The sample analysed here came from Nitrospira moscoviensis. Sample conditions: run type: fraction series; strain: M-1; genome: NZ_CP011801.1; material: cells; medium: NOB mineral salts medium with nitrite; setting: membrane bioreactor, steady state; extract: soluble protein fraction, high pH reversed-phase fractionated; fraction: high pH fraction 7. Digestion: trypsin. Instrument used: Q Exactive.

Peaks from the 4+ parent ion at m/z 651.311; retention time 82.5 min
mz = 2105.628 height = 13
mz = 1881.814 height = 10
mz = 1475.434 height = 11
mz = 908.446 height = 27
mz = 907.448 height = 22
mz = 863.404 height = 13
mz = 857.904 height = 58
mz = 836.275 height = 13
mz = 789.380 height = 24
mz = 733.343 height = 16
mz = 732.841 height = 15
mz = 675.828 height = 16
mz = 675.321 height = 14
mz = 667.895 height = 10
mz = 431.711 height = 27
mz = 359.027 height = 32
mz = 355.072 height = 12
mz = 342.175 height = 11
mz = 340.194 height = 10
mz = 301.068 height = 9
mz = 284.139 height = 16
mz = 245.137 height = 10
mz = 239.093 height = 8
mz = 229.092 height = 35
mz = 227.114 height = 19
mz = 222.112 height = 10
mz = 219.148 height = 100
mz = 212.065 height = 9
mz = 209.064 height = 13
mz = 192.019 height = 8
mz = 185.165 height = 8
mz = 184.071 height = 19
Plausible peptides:
1. FVGDSPWVHLDIASTDWSERER - 90%
PTMs: none
Theoretical neutral mass: 2601.2248 Da
Share of listed intensity explained: 50%
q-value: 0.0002
From protein: Probable cytosol aminopeptidase (pepA, A0A0K2G6Y2)
Position in protein: 457-478
Species: Nitrospira moscoviensis
Matched peaks: a2 at 219.148; int. PW at 284.139; y6²⁺ at 431.711; y11²⁺ at 675.321; y11²⁺ M+1 at 675.828; y12²⁺ at 732.841; y12²⁺ M+1 at 733.343; y13²⁺ at 789.380; y14²⁺ at 857.904; y15²⁺ at 907.448